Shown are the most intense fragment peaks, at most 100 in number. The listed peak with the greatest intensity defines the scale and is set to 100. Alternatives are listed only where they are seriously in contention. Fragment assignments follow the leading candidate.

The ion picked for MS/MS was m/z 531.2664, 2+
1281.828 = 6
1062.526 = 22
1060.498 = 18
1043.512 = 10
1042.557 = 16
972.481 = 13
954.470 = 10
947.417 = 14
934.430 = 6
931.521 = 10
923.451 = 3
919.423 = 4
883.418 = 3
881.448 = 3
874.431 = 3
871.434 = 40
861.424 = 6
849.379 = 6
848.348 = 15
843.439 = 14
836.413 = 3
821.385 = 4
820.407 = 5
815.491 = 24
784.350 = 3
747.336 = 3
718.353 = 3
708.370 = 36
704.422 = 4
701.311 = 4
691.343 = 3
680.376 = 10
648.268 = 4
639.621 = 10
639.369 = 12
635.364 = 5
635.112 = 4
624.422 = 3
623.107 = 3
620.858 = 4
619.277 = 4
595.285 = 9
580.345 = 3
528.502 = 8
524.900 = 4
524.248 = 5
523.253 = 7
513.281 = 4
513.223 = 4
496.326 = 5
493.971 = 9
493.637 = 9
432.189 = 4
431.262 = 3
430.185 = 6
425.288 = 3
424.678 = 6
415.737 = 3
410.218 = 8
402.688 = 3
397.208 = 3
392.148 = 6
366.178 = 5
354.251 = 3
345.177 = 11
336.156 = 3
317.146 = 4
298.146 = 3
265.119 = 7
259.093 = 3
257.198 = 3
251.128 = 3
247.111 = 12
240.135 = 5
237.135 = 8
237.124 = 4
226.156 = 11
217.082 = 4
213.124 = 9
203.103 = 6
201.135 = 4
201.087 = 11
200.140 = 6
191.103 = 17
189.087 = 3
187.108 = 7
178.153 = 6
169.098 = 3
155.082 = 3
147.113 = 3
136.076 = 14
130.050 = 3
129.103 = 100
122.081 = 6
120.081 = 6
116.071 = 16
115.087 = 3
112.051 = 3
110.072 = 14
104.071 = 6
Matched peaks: 191.103 (y(2)), 524.248 (b(4)), 595.285 (b(5)), 298.146 (b(5)++), 708.370 (b(6)), 871.434 (b(7)), 972.481 (b(8)), 336.156 (y(3)-H2O), 240.135 (b(2)-H2O), 691.343 (b(6)-NH3), 954.470 (b(8)-H2O), 680.376 (a(6)), 843.439 (a(7)), 110.072 (immonium H), 136.076 (immonium Y)
Assignment: KEEHAIYTA
Reliability: 99%
Runners-up: none in contention
Elemental formula: C47H72N12O16
Error: -0.6 ppm
Cleavages seen: 5 of 8
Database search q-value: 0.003
Taxon: Homo sapiens
Order not shown by the fragments: K1-H4

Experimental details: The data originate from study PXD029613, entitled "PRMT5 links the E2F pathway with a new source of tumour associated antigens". Source species: Homo sapiens. The sample: strain: HCT116; material: colon cancer cells. Sample preparation did not include digestion with a protease. Instrument for these spectra: Orbitrap Fusion Lumos.